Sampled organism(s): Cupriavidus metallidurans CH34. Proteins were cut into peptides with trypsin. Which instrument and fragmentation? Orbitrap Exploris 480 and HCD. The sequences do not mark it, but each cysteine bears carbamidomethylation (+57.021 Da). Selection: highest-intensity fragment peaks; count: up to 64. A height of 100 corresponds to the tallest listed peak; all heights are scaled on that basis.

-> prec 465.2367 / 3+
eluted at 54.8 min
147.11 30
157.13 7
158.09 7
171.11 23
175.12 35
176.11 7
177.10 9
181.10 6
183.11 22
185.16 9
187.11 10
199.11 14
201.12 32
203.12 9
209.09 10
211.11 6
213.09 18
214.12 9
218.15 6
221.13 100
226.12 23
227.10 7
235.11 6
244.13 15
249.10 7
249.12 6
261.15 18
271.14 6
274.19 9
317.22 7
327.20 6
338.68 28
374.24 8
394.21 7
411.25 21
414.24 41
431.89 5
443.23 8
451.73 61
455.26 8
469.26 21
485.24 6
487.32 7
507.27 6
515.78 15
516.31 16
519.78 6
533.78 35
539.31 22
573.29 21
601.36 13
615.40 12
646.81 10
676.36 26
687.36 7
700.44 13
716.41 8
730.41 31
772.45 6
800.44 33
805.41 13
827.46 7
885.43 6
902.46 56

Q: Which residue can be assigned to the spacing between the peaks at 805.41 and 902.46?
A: Measured gap 97.05 versus residue mass 97.05: a match to proline (P).

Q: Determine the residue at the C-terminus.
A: Arginine, written R.

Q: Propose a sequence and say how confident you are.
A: TFDKPEHQHVR (prob. 0.99)

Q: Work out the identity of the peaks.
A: y1 175.12, y2 274.19, y3 411.25, y4 539.31, y5 676.36, y5++ 338.68, y6 805.41, y7 902.46, y7++ 451.73, y8++ 515.78, y9++ 573.29, b2 249.12, y1-NH3 158.09, y6-H2O++ 394.21, y7-NH3 885.43, y7-NH3++ 443.23, y8-NH3++ 507.27, a2 221.13, int(PE-CO) 199.11, int(PE-H2O) 209.09, int(PE) 227.10, int(DK) 244.13

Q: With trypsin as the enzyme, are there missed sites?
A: The peptide contains none.

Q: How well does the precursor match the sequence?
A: Against the calculated m/z of 465.2372, the error is -1.1 ppm.